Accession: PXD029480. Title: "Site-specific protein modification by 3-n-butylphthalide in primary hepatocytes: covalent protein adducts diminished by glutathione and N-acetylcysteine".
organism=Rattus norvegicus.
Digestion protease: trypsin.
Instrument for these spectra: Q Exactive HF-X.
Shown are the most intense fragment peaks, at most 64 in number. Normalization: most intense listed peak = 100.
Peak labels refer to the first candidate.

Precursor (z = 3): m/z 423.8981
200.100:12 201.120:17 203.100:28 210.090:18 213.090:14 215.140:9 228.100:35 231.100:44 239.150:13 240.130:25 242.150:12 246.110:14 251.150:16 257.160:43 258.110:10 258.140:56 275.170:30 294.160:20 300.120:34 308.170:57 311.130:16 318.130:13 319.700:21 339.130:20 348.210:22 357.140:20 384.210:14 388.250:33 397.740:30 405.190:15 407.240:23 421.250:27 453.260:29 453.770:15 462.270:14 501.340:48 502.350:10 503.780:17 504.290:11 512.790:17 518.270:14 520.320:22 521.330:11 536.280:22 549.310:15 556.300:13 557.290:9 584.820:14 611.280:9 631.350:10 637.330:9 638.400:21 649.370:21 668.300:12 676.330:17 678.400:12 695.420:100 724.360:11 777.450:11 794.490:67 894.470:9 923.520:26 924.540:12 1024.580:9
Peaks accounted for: 275.170 (y2 +QK); 388.250 (y3 +I); 501.340 (y4 +L); 638.400 (y5 +H); 319.700 (y5++); 695.420 (y6 +G); 348.210 (y6++); 794.490 (y7 +V); 397.740 (y7++); 923.520 (y8 +E); 462.270 (y8++); 1024.580 (y9 +T); 512.790 (y9++); 556.300 (y10++ +S); 584.820 (y11++ +G); 246.110 (b3 +TGS); 257.160 (y2-H2O); 258.140 (y2-NH3); 678.400 (y6-NH3); 777.450 (y7-NH3); 453.260 (y8-H2O++); 503.780 (y9-H2O++); 228.100 (b3-H2O); 242.150 (int. IQ); 251.150 (int. HL); 300.120 (int. STE-H2O); 308.170 (int. GHL); 318.130 (int. STE); 407.240 (int. VGHL)
Proposed sequence: TGSTEVGHLIQK (confident, 99%)
Formula: C54H92N16O19; Calculated monoisotopic mass: 1268.6725 Da; Matched intensity: 60%; Backbone bonds with an ion: 10 of 11; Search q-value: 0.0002; Source protein: Aldehyde dehydrogenase X, mitochondrial (Aldh1b1, Q66HF8); Residues: 263-274; Species: Rattus norvegicus; Observed mass: 1268.672 Da; Specificity: one end was not made by the enzyme